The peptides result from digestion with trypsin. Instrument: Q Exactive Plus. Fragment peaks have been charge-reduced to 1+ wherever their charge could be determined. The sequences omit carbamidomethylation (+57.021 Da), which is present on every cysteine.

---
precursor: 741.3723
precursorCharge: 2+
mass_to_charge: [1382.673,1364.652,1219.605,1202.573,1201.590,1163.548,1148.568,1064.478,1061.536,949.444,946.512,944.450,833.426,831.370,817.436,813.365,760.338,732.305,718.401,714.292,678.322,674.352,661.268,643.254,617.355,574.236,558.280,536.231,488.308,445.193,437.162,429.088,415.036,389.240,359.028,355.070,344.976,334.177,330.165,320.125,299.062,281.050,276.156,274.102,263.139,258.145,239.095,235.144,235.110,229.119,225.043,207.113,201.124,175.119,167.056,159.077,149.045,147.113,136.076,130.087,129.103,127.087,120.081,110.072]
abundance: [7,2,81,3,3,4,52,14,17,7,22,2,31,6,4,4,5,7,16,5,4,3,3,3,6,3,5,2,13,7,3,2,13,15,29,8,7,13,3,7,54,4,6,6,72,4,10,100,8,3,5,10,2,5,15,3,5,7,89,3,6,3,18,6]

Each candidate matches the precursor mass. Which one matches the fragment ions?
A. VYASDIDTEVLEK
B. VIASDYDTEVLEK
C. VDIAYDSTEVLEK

Answer: A, VYASDIDTEVLEK.

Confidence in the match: 99%
Matched peaks: y1-H2O = 129.103 | y1-NH3 = 130.087 | imm(Y) = 136.076 | y1 = 147.113 | int. AS = 159.077 | int. DI-CO = 201.124 | int. YA-CO = 207.113 | int. DI = 229.119 | int. YA = 235.110 | a2 = 235.144 | y2-H2O = 258.145 | b2 = 263.139 | int. ASD = 274.102 | y2 = 276.156 | int. IDT = 330.165 | b3 = 334.177 | y3 = 389.240 | int. DIDT = 445.193 | y4 = 488.308 | b5 = 536.231 | y5 = 617.355 | y6 = 718.401 | y7 = 833.426 | y8 = 946.512 | y9 = 1061.536 | y10 = 1148.568 | y11-H2O = 1201.590 | y11-NH3 = 1202.573 | y11 = 1219.605 | y12-H2O = 1364.652 | y12 = 1382.673